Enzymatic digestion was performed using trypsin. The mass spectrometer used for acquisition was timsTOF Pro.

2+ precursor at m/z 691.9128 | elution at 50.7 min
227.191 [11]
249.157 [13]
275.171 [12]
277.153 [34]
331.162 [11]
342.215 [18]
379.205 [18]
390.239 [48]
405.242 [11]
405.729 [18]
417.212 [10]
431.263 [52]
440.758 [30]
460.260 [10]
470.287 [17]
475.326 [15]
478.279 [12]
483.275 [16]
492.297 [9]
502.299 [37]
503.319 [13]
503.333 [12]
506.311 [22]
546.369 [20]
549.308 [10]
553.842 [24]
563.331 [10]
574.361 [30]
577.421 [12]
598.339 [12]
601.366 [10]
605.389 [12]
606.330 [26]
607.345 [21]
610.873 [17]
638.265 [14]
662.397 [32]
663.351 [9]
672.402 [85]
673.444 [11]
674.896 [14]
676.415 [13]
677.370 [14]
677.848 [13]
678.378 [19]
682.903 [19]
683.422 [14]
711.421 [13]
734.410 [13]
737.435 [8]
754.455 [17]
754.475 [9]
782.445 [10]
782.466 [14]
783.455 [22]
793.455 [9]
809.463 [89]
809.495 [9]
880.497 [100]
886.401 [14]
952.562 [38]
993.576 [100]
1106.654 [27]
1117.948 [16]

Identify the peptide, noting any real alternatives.
YILLAHAVAVGAGK (0.99)

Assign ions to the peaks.
y3+ 275.17
y5+ 431.26
y6+ 502.30
y7+ 601.37
y8+ 672.40
y9+ 809.46
y9++ 405.24
y10+ 880.50
y10++ 440.76
y11+ 993.58
y12+ 1106.65
y12++ 553.84
b2+ 277.15
b3+ 390.24
b4+ 503.32
b5+ 574.36
b6+ 711.42
b7+ 782.47
b9+ 952.56
a2+ 249.16
a4+ 475.33
a5+ 546.37
a6+ 683.42
p-H2O++ 682.90